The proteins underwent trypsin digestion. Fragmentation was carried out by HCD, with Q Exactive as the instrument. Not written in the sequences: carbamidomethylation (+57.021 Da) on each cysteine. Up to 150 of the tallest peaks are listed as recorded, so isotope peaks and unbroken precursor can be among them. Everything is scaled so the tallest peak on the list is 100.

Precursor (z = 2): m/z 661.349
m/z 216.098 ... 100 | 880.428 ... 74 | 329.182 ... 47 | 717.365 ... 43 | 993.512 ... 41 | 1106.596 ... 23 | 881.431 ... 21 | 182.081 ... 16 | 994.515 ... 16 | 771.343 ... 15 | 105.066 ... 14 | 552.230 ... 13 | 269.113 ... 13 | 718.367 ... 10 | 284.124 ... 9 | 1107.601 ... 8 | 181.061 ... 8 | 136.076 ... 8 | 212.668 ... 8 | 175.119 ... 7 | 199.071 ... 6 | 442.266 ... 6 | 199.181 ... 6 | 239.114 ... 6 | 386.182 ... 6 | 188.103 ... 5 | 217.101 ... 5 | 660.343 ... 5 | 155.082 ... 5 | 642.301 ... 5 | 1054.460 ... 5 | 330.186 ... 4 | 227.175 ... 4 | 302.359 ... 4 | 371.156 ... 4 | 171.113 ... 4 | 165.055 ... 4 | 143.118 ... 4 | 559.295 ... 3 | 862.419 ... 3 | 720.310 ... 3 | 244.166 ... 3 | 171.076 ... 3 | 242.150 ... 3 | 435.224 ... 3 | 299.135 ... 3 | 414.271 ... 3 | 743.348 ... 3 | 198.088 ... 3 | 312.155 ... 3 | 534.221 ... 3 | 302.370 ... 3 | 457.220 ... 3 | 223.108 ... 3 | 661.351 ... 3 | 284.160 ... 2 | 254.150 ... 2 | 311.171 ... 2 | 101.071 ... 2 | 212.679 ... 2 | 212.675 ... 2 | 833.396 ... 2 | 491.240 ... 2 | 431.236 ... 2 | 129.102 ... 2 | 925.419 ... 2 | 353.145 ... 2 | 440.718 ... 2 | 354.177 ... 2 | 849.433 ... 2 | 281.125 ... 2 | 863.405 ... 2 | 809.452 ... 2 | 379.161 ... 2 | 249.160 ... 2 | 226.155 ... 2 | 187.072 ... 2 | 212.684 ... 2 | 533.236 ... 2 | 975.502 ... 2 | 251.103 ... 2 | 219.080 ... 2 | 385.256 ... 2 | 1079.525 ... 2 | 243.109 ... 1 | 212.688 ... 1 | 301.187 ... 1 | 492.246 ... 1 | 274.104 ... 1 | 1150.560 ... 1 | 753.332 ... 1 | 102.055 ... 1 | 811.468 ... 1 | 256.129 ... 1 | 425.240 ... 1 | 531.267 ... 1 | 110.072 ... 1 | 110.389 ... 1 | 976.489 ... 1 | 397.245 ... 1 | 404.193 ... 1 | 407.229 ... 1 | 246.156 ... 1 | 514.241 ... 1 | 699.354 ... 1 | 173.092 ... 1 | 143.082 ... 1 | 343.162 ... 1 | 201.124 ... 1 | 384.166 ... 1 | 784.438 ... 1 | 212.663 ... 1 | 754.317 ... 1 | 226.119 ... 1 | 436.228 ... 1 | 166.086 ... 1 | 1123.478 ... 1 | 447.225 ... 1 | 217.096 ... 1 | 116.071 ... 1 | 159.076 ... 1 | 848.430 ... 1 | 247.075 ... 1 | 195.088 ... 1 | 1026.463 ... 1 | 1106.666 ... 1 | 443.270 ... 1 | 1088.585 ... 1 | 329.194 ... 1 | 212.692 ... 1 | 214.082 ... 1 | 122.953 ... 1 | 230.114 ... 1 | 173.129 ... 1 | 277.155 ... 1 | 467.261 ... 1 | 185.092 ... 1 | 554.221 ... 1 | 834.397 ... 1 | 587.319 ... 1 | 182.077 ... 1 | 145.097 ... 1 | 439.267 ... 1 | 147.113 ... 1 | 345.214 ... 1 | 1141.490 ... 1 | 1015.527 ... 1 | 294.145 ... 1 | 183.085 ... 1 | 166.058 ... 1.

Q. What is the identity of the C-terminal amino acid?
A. Arginine [R].

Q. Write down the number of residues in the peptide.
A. It contains 12 residues.

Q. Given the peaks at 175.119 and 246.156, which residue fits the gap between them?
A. The gap comes to 71.037. The residue that fits is alanine (A), residue mass 71.037.

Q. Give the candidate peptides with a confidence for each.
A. {"SQIIYGTQNAAR": 0.99}

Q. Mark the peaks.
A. immonium Q (101.071); immonium Y (136.076); int(AA) (143.082); int(GT) (159.076); y1 (175.119); a2 (188.103); b2-18 (198.088); b2-17 (199.071); int(II-28) (199.181); b2 (216.098); b2 M+1 (217.101); int(II) (227.175); int(TQ) (230.114); int(QI) (242.150); int(QN) (243.109); y2 (246.156); int(IY-28) (249.160); int(IY) (277.155); a3 (301.187); b3-18 (311.171); b3-17 (312.155); b3 (329.182); b3 M+1 (330.186); a4 (414.271); b4-17 (425.240); y4 (431.236); int(IYGT) (435.224); int(IYGT) M+1 (436.228); y8^2+ (440.718); b4 (442.266); b4 M+1 (443.270); y5 (559.295); b5-18 (587.319); prec^2+ (661.351); y7-18 (699.354); y7 (717.365); y7 M+1 (718.367); y8-18 (862.419); y8-17 (863.405); y8 (880.428); y8 M+1 (881.431); y9-18 (975.502); y9-17 (976.489); y9 (993.512); y9 M+1 (994.515); y10-18 (1088.585); y10 (1106.596); y10 M+1 (1107.601)

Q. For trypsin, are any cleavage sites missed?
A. None were missed.

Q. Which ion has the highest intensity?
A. m/z 216.098: b2, the first 2 residues (SQ), charge 1+.